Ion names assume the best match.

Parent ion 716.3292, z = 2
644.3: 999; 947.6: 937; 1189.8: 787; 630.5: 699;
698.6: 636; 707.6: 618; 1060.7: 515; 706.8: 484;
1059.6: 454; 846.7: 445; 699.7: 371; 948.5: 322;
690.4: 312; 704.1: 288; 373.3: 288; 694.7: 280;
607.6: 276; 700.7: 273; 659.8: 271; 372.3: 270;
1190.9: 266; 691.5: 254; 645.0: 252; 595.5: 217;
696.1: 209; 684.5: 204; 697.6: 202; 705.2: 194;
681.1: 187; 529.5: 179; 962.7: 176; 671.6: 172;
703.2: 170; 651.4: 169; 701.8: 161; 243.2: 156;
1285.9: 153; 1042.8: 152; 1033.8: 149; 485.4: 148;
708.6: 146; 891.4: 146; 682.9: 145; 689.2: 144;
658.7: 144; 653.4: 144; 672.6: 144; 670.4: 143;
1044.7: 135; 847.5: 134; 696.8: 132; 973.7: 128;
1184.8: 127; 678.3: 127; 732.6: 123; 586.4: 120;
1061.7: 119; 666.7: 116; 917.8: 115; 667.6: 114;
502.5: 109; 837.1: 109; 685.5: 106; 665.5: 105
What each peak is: y8 at 947.6, y10 at 1189.8, precursor-18^2 at 707.6, y9 at 1060.7, b9 at 1059.6, y7 at 846.7, y8 13C at 948.5, y3 at 373.3, b3 at 372.3, y10 13C at 1190.9, y10^2 at 595.5, b2 at 243.2, b4 at 485.4, y7 13C at 847.5, y6 at 732.6, b5 at 586.4, y9 13C at 1061.7, y4 at 502.5
Call: IEEITNDDEPEK [very high, 99%]
Modified residues: none
Chemical formula: C59H94N14O27
Precursor error: +1.8 ppm
Share of listed intensity explained: 37%
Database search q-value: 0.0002
Precursor neutral mass: 1430.644 Da
Stretches of unproven order: I1-E2, P10-K12

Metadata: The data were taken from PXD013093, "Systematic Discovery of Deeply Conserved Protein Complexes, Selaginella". The sample analysed here came from Selaginella moellendorffii. Experimental condition: run type: fraction series; material: green tissue; extract: native protein extract, size exclusion chromatography; fraction: SEC fraction 06. Digestion: trypsin. The instrument used was Orbitrap Fusion Lumos. Fragment m/z values are accurate only to about 0.5.